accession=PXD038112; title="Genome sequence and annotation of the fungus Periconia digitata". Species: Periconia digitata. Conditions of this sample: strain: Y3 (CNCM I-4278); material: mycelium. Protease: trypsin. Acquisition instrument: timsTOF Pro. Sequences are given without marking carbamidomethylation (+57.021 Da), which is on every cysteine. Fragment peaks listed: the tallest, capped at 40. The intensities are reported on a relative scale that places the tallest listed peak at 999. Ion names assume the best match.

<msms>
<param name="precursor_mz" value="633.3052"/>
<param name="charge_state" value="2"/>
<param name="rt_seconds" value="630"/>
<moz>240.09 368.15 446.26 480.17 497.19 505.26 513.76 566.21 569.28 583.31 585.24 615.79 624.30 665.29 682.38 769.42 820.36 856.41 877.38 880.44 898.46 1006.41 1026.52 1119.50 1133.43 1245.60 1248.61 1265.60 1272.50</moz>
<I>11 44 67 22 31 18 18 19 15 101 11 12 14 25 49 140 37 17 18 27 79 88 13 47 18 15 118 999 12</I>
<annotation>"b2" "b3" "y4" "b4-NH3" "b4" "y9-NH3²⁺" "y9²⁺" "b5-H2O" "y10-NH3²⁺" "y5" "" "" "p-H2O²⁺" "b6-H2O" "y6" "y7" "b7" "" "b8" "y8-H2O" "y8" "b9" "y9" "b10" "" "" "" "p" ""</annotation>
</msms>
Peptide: (pyro)-QQQESVHGEIK 99%
Calculated monoisotopic mass: 1264.6048 Da
Precursor error: -7.1 ppm
Intensity explained: 90%
Protein: Breast carcinoma amplified sequence 2 (PDIGIT_LOCUS15730, A0A9W4UWK5)
Position in protein: 175-185
Organism: Periconia digitata
Observed mass: 1264.596 Da